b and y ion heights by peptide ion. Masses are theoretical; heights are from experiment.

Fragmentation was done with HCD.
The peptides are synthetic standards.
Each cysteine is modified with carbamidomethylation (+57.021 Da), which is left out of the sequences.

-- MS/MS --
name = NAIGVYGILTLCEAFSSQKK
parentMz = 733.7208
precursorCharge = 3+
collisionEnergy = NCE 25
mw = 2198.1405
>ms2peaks
147.11; 3 y1 | 186.09; 25 b2 | 299.17; 25 b3 | 356.19; 5 b4
455.26; 2 b5 | 577.33; 3 y5 | 649.82; 1 y11²⁺ | 675.35; 1 b7
706.37; 8 y12²⁺ | 762.91; 2 y13²⁺ | 791.42; 14 y14²⁺ | 872.95; 35 y15²⁺
922.48; 8 y16²⁺ | 951.00; 100 y17²⁺ | 1007.54; 40 y18²⁺ | 1043.06; 2 y19²⁺
1084.51; 3 y9 | 1197.59; 4 y10 | 1298.64; 4 y11

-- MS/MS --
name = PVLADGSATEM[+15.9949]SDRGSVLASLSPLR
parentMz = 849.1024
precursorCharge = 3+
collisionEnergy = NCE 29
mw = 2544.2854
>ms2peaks
175.12; 10 y1 | 197.13; 100 b2 | 310.21; 47 b3 | 381.25; 19 b4
472.29; 5 y4 | 496.28; 25 b5 | 553.30; 3 b6 | 628.38; 12 y12²⁺
640.33; 4 b7 | 672.40; 8 y6 | 711.37; 4 b8 | 729.41; 4 y14²⁺
743.44; 9 y7 | 802.92; 5 y15²⁺ | 812.41; 5 b9 | 867.45; 5 y16²⁺
917.97; 13 y17²⁺ | 953.49; 18 y18²⁺ | 997.00; 16 y19²⁺ | 1025.52; 71 y20²⁺
1037.51; 6 b21²⁺ | 1083.03; 66 y21²⁺ | 1118.55; 81 y22²⁺ | 1175.09; 96 y23²⁺
1224.62; 13 y24²⁺

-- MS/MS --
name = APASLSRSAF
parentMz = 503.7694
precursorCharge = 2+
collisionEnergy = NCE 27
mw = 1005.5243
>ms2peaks
166.09; 49 y1 | 169.10; 31 b2 | 237.12; 8 y2 | 240.13; 15 b3
327.17; 6 b4 | 385.71; 6 b8²⁺ | 421.23; 6 b9²⁺ | 440.25; 2 b5
468.25; 100 y9²⁺ | 480.26; 3 y4 | 567.29; 24 y5 | 680.37; 19 y6
767.40; 45 y7 | 770.42; 4 b8 | 838.44; 62 y8 | 935.49; 8 y9

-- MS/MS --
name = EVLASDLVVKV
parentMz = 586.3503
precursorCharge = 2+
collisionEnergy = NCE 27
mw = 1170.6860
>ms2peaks
118.09; 3 y1 | 229.12; 62 b2 | 246.18; 53 y2 | 342.20; 15 b3
345.25; 23 y3 | 413.24; 4 b4 | 415.75; 1 y8²⁺ | 444.32; 13 y4
472.29; 10 y9²⁺ | 500.27; 5 b5 | 557.40; 11 y5 | 615.30; 2 b6
672.43; 18 y6 | 728.38; 4 b7 | 759.46; 92 y7 | 827.45; 5 b8
830.50; 100 y8 | 943.58; 99 y9 | 1042.65; 1 y10

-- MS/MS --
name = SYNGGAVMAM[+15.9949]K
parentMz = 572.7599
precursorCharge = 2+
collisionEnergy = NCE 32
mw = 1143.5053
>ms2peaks
147.11; 25 y1 | 251.10; 64 b2 | 294.15; 32 y2 | 365.15; 9 b3
365.19; 43 y3 | 422.17; 8 b4 | 496.23; 61 y4 | 595.29; 34 y5
666.33; 15 y6 | 723.35; 25 y7 | 780.37; 75 y8 | 894.42; 100 y9

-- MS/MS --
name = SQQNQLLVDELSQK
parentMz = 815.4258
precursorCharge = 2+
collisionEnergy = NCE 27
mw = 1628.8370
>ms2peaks
147.11; 8 y1 | 216.10; 48 b2 | 275.17; 7 y2 | 344.16; 19 b3
362.20; 38 y3 | 458.20; 14 b4 | 475.29; 15 y4 | 586.26; 19 b5
604.33; 20 y5 | 699.34; 31 b6 | 707.88; 22 y12²⁺ | 719.36; 77 y6
812.43; 10 b7 | 818.43; 80 y7 | 911.49; 7 b8 | 931.51; 100 y8
1044.59; 71 y9 | 1172.65; 24 y10 | 1268.65; 2 b11 | 1286.70; 50 y11
1414.75; 26 y12

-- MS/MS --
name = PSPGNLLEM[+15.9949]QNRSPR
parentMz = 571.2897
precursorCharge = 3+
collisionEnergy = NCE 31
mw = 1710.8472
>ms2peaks
175.12; 1 y1 | 185.09; 30 b2 | 272.17; 2 y2 | 359.20; 2 y3
452.72; 5 y7²⁺ | 517.25; 9 y8²⁺ | 566.29; 2 b6 | 573.79; 20 y9²⁺
630.33; 12 y10²⁺ | 687.35; 17 y11²⁺ | 715.86; 39 y12²⁺ | 764.39; 100 y13²⁺
807.90; 27 y14²⁺ | 808.42; 31 b8

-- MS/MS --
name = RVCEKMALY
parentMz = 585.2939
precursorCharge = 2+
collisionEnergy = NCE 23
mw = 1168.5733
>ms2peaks
182.08; 7 y1 | 256.18; 4 b2 | 295.17; 16 y2 | 366.20; 2 y3
402.70; 4 b6²⁺ | 416.21; 3 b3 | 438.21; 17 b7²⁺ | 494.76; 100 b8²⁺
497.24; 3 y4 | 545.25; 11 b4 | 673.35; 12 b5 | 804.39; 12 b6
875.42; 20 b7 | 988.51; 4 b8